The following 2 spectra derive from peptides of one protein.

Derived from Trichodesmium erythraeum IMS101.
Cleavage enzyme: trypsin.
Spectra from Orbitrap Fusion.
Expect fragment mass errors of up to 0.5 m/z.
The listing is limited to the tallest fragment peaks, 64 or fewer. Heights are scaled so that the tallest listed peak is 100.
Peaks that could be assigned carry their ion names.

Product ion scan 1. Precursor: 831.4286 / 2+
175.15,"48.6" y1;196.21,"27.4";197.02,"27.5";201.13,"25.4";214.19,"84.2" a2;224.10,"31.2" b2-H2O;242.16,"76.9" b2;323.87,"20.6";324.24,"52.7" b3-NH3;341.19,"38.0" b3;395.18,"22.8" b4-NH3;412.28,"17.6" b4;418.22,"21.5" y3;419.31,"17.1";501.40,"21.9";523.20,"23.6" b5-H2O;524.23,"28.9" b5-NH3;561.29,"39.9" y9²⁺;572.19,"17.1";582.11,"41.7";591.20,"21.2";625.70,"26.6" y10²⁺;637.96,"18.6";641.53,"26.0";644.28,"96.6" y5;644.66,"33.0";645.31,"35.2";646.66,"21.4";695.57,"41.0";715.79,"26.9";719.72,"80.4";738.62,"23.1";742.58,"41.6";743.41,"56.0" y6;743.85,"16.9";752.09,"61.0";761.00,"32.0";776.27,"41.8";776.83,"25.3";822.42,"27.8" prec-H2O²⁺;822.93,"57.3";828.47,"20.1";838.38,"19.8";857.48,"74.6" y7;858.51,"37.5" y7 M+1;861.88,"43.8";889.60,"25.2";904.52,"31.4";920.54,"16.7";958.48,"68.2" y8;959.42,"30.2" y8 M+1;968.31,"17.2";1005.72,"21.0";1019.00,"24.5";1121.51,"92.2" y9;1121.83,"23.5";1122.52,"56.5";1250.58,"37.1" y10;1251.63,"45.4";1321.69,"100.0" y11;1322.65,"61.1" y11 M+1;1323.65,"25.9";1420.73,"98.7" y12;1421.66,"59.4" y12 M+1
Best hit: QIVAEYTNVPEKDR, 99%

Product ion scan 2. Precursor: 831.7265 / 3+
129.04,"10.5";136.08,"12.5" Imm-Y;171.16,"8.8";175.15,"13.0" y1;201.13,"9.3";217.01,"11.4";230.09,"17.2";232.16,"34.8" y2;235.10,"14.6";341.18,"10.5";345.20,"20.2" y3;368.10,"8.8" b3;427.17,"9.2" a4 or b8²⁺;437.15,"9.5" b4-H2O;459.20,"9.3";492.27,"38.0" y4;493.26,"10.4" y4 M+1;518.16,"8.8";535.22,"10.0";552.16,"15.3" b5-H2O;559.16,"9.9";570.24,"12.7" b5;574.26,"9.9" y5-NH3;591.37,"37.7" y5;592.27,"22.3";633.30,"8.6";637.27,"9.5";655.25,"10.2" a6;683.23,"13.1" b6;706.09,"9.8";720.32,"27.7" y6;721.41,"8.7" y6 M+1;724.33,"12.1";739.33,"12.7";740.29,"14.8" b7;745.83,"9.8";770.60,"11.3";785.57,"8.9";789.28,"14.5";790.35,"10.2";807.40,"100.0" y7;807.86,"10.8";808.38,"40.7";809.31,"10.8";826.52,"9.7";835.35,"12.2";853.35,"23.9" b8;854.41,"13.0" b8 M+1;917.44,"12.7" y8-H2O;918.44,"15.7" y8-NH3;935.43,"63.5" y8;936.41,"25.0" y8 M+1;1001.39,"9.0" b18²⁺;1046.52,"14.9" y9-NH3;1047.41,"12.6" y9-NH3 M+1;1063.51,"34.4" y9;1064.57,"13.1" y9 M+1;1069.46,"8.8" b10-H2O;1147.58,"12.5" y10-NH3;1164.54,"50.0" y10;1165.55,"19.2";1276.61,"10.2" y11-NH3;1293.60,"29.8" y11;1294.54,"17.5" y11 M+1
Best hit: YGM[Oxidation]SDLGLM[Oxidation]SLETQQSEVFLGR, 99%

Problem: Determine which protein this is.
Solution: ATP-dependent zinc metalloprotease FtsH (ftsH, Q10W04).

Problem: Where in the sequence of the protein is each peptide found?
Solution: YGMSDLGLMSLETQQSEVFLGR (527-548), QIVAEYTNVPEKDR (610-623).

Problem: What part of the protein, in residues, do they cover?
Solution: 6% of the protein: 36 of 628 residues.